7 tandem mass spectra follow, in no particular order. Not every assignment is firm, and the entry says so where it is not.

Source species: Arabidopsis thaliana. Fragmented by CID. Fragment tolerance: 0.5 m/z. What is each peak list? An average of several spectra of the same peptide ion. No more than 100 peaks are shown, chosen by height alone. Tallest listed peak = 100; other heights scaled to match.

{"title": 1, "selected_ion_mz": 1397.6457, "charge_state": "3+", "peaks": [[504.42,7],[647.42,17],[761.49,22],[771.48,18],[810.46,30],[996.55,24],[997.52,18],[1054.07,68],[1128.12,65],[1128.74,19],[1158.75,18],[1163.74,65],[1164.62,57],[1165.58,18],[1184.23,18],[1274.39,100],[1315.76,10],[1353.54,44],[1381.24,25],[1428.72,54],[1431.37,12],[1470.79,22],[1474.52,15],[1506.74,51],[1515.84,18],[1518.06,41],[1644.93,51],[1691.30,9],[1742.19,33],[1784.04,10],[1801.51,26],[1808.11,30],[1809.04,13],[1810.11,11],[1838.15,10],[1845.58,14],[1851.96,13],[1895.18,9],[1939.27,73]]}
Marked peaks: 647.42: y5, 810.46: y6, 996.55: y7, 1353.54: y11, 1274.39: y21^2, 1474.52: y25^2, 1518.06: y26^2, 504.42: b3, 1315.76: b11, 1428.72: b12, 1515.84: b13, 1644.93: b14, 1808.11: b15, 1939.27: b16, 1691.30: b29^2, 997.52: y7 M+1, 1809.04: b15 M+1
Proposed peptide: (itraq8)-AGAPVDQTISALSEYMEPGDC(cam)IIDGGNEWYQNTER
Match confidence: high, 90%
Lower-ranked matches: none found
Matched intensity: 48%; Cleavages seen: 13 of 34

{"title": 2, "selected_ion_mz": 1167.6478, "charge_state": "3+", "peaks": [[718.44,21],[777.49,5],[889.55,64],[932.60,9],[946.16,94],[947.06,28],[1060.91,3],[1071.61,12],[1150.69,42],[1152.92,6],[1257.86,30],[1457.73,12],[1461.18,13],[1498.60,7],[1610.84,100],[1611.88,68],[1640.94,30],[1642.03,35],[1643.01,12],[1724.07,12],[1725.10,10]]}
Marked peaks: 718.44: y4, 1150.69: y8, 1610.84: y12, 1724.07: y13, 1461.18: y25^2, 1640.94: b13, 889.55: b14^2, 946.16: b15^2, 1257.86: b20^2, 1071.61: y17-H2O^2, 1611.88: y12 M+1, 1642.03: b13 M+1, 1725.10: y13 M+1
Proposed peptide: (itraq8)-YLAGDFVSLADLAHLPFTDYLVGPIGK(itraq8)
Match confidence: high, 90%
Lower-ranked matches: none found
Matched intensity: 87%; Cleavages seen: 7 of 26

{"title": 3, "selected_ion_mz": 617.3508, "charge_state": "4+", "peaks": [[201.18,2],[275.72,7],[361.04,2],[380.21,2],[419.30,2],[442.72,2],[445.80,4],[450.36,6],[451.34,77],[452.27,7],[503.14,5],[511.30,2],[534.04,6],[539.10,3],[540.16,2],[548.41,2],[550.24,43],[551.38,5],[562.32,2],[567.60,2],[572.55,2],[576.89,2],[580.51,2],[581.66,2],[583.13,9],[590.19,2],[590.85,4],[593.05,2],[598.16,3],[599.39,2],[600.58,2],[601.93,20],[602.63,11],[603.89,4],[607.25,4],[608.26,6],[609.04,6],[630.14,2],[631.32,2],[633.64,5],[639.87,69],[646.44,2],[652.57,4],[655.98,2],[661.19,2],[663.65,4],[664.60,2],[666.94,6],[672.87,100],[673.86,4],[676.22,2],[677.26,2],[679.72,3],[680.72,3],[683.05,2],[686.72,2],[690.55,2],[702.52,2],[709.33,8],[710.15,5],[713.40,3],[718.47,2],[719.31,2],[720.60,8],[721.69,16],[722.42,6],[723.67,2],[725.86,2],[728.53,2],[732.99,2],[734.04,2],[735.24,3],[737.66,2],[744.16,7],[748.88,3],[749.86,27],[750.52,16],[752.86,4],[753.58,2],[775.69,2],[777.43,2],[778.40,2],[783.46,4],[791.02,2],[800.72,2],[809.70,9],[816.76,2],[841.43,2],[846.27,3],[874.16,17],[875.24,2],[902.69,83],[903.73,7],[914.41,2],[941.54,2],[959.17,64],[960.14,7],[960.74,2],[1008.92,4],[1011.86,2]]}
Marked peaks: 451.34: y1, 550.24: y2, 720.60: y4, 752.86: b13^2, 809.70: b14^2, 874.16: b15^2, 902.69: b16^2, 959.17: b17^2, 452.27: y1 M+1, 551.38: y2 M+1
Proposed peptide: (itraq8)-GSLGSAIDAHFGSLEGLVK(itraq8)
Match confidence: very high, 99%
Lower-ranked matches: none found
Matched intensity: 38%; Cleavages seen: 6 of 18

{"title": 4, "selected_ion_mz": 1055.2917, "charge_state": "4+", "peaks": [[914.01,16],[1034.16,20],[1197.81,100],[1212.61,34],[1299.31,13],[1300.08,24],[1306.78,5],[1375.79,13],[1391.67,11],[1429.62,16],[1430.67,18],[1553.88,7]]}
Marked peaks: 1553.88: y11, 1197.81: y19^2, 1212.61: y8 or b8
Proposed peptide: (itraq8)-ENDEGTYVLLNGSGATPQGNVPFLDLFDINTGNK(itraq8)
Match confidence: low, 60%
Lower-ranked matches: none found

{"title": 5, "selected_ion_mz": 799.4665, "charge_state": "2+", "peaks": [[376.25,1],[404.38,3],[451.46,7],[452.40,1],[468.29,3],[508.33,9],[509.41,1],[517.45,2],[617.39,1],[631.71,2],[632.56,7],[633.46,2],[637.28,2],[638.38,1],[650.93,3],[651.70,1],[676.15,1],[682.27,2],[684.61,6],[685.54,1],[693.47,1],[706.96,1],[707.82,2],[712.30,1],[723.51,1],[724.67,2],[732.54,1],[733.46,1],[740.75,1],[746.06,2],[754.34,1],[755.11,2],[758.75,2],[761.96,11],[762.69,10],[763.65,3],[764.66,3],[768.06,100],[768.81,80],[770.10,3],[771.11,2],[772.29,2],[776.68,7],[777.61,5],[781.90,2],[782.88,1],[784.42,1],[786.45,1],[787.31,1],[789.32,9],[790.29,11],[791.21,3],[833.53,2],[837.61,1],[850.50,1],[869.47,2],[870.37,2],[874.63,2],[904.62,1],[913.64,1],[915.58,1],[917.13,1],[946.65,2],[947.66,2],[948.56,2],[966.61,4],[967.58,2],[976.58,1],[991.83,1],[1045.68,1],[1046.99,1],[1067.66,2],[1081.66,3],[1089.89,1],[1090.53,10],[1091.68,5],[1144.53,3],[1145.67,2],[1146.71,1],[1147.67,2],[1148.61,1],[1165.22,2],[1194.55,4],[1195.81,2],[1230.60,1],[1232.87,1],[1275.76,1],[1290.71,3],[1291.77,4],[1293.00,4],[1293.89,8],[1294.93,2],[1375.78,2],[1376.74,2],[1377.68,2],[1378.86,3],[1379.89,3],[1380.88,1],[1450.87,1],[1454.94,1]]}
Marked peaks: 451.46: y1, 508.33: y2, 724.67: y4, 966.61: y6, 1081.66: y7, 1194.55: y8, 404.38: b1, 632.56: b3, 1090.53: b7, 790.29: parent-H2O^2, 452.40: y1 M+1, 509.41: y2 M+1, 633.46: b3 M+1, 967.58: y6 M+1, 1091.68: b7 M+1
Proposed peptide: (itraq8)-VLDELTDGK(itraq8)
Match confidence: high, 90%
Lower-ranked matches: none found
Matched intensity: 16%; Cleavages seen: 6 of 8

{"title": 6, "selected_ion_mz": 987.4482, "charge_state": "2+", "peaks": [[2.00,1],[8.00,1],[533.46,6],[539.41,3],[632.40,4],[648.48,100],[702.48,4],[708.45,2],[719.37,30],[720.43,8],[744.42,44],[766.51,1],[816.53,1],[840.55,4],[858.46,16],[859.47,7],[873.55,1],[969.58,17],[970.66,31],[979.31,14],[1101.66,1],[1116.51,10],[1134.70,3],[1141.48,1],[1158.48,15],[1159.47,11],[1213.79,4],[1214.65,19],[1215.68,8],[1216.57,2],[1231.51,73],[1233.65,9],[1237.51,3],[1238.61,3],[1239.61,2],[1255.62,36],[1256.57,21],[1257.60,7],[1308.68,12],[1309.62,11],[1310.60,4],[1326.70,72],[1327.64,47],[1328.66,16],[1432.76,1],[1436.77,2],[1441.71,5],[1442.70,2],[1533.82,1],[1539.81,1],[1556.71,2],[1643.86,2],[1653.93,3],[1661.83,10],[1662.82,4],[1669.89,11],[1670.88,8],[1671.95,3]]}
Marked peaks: 539.41: y5, 858.46: y8, 1158.48: y11, 1255.62: y12, 1326.70: y13, 1441.71: y14, 533.46: b2, 648.48: b3, 719.37: b4, 816.53: b5, 873.55: b6, 1116.51: b8, 1231.51: b9, 840.55: y8-H2O, 1141.48: y11-NH3, 1237.51: y12-H2O, 1308.68: y13-H2O, 702.48: b4-NH3, 969.58: b7-H2O, 970.66: b7-NH3, 1213.79: b9-H2O, 1214.65: b9-NH3, 979.31: parent-NH3^2, 720.43: b4 M+1, 859.47: y8 M+1, 1159.47: y11 M+1, 1215.68: b9-NH3 M+1, 1256.57: y12 M+1, 1309.62: y13-H2O M+1, 1327.64: y13 M+1, 1442.70: y14 M+1
Proposed peptide: (itraq8)-NNDAPGNEN(deam)GFSGGYR
Match confidence: very high, 99%
Lower-ranked matches: none found
Matched intensity: 80%; Cleavages seen: 8 of 15

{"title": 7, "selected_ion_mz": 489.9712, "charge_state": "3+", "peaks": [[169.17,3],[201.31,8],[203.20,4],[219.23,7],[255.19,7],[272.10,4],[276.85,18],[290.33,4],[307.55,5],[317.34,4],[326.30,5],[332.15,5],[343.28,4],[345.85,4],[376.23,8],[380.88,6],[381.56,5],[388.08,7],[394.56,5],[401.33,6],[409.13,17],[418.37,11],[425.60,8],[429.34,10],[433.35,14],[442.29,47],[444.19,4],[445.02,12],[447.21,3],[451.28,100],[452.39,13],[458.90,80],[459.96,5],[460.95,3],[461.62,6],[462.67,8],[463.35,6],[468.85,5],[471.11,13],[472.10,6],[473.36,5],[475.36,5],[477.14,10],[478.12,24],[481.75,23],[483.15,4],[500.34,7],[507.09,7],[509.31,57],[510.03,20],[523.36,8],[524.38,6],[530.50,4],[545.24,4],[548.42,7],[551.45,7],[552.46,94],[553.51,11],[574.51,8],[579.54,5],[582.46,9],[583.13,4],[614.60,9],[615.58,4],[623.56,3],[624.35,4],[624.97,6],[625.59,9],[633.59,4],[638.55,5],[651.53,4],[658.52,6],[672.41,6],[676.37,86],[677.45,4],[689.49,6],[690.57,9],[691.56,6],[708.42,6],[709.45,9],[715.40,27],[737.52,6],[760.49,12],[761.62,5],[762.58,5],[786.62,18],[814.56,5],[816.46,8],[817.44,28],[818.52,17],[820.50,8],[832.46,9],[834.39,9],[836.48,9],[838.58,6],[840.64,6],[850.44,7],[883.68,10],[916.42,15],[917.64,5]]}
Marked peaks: 451.28: y1, 552.46: y2, 276.85: y2^2, 651.53: y3, 708.42: y4, 475.36: b2, 689.49: b4, 760.49: b5, 817.44: b6, 409.13: b6^2, 916.42: b7, 458.90: b7^2, 509.31: b8^2, 433.35: y1-H2O, 452.39: y1 M+1, 553.51: y2 M+1, 761.62: b5 M+1, 818.52: b6 M+1
Proposed peptide: (itraq8)-GLVDAGVTK(itraq8)
Match confidence: very high, 99%
Lower-ranked matches: none found
Matched intensity: 41%; Cleavages seen: 6 of 8